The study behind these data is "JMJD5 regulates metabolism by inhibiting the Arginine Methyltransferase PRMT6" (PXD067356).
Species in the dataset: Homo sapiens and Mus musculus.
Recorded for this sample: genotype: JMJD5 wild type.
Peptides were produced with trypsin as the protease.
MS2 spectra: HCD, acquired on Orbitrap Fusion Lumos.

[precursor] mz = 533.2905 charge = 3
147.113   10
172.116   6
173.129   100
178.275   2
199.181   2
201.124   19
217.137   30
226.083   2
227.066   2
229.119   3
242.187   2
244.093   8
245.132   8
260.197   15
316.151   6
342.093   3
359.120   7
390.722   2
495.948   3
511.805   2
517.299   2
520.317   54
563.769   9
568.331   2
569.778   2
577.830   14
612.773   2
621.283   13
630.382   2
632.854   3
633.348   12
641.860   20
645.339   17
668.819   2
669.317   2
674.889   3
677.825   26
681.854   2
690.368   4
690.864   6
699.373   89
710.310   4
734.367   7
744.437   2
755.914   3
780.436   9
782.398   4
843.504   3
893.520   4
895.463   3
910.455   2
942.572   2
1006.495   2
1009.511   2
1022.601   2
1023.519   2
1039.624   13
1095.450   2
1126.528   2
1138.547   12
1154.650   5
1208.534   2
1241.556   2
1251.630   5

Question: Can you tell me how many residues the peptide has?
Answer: Length: 14 residues.

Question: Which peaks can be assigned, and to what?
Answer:
m/z 147.11: y1 +K
m/z 260.20: y2 +I
m/z 517.30: y4 +QE
m/z 744.44: y6 +RA
m/z 843.50: y7 +V
m/z 942.57: y8 +V
m/z 1039.62: y9 +P
m/z 520.32: y9^2+
m/z 1154.65: y10 +D
m/z 577.83: y10^2+
m/z 641.86: y11^2+ +Q
m/z 699.37: y12^2+ +D
m/z 755.91: y13^2+ +L
m/z 201.12: b2 +SL
m/z 316.15: b3 +D
m/z 242.19: y2-H2O
m/z 1022.60: y9-NH3
m/z 511.81: y9-NH3^2+
m/z 632.85: y11-H2O^2+
m/z 633.35: y11-NH3^2+
m/z 690.37: y12-H2O^2+
m/z 690.86: y12-NH3^2+
m/z 173.13: a2
m/z 229.12: internal LD
m/z 244.09: internal DQ
m/z 359.12: internal DQD

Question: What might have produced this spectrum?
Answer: SLDQDPVVRAQEIK 0.99

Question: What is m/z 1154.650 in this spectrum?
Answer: The peak at m/z 1154.650 is assigned to y10, which represents the last 10 residues (DPVVRAQEIK), charge 1+.